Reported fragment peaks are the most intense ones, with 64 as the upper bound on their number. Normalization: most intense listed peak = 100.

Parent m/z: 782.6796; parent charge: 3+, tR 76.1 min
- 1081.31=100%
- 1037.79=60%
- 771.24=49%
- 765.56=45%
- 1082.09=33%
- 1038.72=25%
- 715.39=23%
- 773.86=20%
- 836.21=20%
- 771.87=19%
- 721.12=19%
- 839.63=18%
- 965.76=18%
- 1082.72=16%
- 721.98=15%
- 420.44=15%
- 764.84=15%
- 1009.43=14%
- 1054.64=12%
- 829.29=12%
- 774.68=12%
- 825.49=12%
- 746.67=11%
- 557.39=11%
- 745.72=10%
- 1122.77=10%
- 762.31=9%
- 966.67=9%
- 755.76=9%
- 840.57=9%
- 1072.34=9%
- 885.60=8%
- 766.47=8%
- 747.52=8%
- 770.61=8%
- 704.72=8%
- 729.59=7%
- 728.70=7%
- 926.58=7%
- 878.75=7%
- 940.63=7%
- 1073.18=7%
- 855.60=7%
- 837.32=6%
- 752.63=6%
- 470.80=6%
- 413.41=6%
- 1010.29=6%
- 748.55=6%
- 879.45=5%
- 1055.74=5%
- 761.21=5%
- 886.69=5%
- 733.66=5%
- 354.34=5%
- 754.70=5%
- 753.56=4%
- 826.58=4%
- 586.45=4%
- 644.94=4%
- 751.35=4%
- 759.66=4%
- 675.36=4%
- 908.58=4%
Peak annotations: none
Best candidate: unknown

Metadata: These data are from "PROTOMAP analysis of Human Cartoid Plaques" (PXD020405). The analysed material came from Homo sapiens. Sample conditions: material: carotid atherosclerotic plaque tissue; clinical group: carotid atherosclerosis; method: SDS-PAGE in-gel tryptic digest, label-free LC-MS/MS; fraction: gel band 1. Peptides were generated by digestion with trypsin. Precursors were fragmented using CID. MS2 resolution: low (0.5 m/z tolerance).